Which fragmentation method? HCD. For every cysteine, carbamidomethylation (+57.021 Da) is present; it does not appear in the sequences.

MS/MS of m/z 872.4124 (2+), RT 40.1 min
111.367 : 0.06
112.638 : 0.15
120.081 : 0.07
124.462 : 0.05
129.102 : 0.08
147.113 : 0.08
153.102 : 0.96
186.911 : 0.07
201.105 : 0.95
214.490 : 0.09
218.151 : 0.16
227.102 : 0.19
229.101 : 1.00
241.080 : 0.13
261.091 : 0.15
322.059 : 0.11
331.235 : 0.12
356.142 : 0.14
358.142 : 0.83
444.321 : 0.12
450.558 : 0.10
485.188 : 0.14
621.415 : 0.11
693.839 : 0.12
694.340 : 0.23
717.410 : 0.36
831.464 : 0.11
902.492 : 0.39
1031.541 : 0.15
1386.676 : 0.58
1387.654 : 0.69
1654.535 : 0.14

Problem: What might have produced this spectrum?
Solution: PMEPEEEANGSEILAK - near certain

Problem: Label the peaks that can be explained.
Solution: 147.113 [y1], 218.151 [y2], 331.235 [y3], 444.321 [y4], 717.410 [y7], 831.464 [y8], 902.492 [y9], 1031.541 [y10], 1386.676 [y13], 693.839 [y13++], 229.101 [b2], 358.142 [b3], 129.102 [y1-H2O], 201.105 [a2], 227.102 [int. EP], 261.091 [int. ME], 485.188 [int. EPEE]